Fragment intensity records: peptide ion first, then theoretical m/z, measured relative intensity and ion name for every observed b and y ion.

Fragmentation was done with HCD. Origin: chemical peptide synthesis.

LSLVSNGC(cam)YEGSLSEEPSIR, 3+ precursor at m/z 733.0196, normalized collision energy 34
175.119|100 y1
201.123|16 b2
288.203|6 y2
314.207|8 b3
602.296|18 y11(2+)
683.828|36 y12(2+)
730.373|10 y6
817.405|19 y7
831.403|9 b8
1017.521|10 y9
1366.649|41 y12

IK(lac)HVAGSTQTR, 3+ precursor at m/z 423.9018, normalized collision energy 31
175.119|27 y1
226.137|7 b3(2+)
253.140|5 y4(2+)
275.671|12 b4(2+)
276.167|45 y2
311.190|2 b5(2+)
314.207|26 b2
339.700|2 b6(2+)
383.216|6 b7(2+)
404.225|37 y3
410.220|4 y8(2+)
433.740|3 b8(2+)
451.266|100 b3
478.749|8 y9(2+)
497.769|3 b9(2+)
505.273|32 y4
550.335|20 b4
578.807|19 y10(2+)
592.305|18 y5
621.372|6 b5
649.326|82 y6
678.393|8 b6
720.363|30 y7
765.425|1 b7
819.432|11 y8

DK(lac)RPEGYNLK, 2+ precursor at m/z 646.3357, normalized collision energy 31
147.113|93 y1
260.197|43 y2
316.150|19 b2
374.240|13 y3
378.188|3 b6(2+)
459.719|7 b7(2+)
472.251|38 b3
488.764|4 y8(2+)
516.741|27 b8(2+)
537.303|7 y4
569.304|2 b4
573.283|17 b9(2+)
588.822|100 y9(2+)
594.325|13 y5
698.347|25 b5
723.367|3 y6
755.368|14 b6
820.420|35 y7
918.432|45 b7
976.521|4 y8
1032.474|71 b8
1145.559|19 b9

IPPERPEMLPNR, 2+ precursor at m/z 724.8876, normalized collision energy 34
175.119|100 y1
211.144|52 b2
289.162|18 y2
308.197|40 b3
386.215|14 y3
506.771|46 y8(2+)
532.284|17 b9(2+)
619.819|23 y10(2+)
630.339|25 y5
668.346|97 y11(2+)
819.436|26 b7
856.435|62 y7
950.476|30 b8
1063.560|20 b9
1238.631|17 y10
1274.656|34 b11

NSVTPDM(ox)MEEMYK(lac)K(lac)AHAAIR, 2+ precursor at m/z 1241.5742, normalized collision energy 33
175.119|100 y1
202.082|52 b2
301.151|67 b3
359.240|31 y3
402.198|28 b4
430.277|45 y4
567.336|67 y5
638.373|67 y6
838.489|52 y7
1038.605|64 y8
1040.979|22 y16(2+)
1201.669|51 y9
1332.709|26 y10
1461.752|32 y11

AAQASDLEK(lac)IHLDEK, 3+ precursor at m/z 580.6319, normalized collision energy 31
143.081|100 b2
147.113|40 y1
271.140|72 b3
276.155|95 y2
342.177|18 b4
377.708|3 y6(2+)
391.182|36 y3
429.209|4 b5
477.766|18 y7(2+)
504.266|32 y4
542.288|21 y8(2+)
544.236|1 b6
598.830|40 y9(2+)
618.815|1 b11(2+)
641.325|73 y5
656.343|27 y10(2+)
699.859|55 y11(2+)
735.378|45 y12(2+)
754.409|43 y6
786.363|1 b8
799.407|5 y13(2+)
834.926|1 y14(2+)
954.525|35 y7
1083.568|31 y8
1196.652|12 y9
1311.679|3 y10
1398.711|3 y11
1469.748|2 y12